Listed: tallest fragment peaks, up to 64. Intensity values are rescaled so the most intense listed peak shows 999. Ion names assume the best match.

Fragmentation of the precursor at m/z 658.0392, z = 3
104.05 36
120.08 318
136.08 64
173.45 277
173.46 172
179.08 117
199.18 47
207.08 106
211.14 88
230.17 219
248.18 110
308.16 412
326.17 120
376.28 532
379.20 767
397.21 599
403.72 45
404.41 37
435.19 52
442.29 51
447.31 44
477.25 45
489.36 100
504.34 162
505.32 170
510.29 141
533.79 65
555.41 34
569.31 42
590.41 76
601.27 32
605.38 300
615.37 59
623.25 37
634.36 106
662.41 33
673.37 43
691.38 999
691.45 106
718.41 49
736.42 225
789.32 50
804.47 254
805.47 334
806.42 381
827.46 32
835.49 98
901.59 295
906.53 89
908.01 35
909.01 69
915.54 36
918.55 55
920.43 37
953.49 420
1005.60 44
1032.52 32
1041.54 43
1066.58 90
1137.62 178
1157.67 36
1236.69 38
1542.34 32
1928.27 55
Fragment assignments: y1 +K[TMT6plex] 376.28, y2 +Q 504.34, y3 +T 605.38, y4 +M 736.42, y5 +V 835.49, y6 +A 906.53, b5 806.42, b6 +F 953.49, b7 +L 1066.58, b8 +A 1137.62, y4-H2O 718.41, Imm-M 104.05, Imm-F 120.08, intact tag 230.17
Candidate peptides: {"[TMT6plex]-ISFNDFLAVMTQK[TMT6plex]": "high, 99%"}
Calculated mass: 1971.0905 Da
Explained intensity: 32%
Bond coverage: 8 of 12
Source protein: Centrin-1 (CETN1, Q12798)
Protein's organism: Homo sapiens
Residues whose order the peaks leave open: I1-D5

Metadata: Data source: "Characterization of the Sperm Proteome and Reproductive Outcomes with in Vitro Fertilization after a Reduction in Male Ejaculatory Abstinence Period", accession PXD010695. The sample under study is from Homo sapiens. Conditions of this sample: material: sperm from semen; clinical group: normal. Protein digestion was performed with trypsin. Note that the data were acquired on Orbitrap Fusion with HCD fragmentation.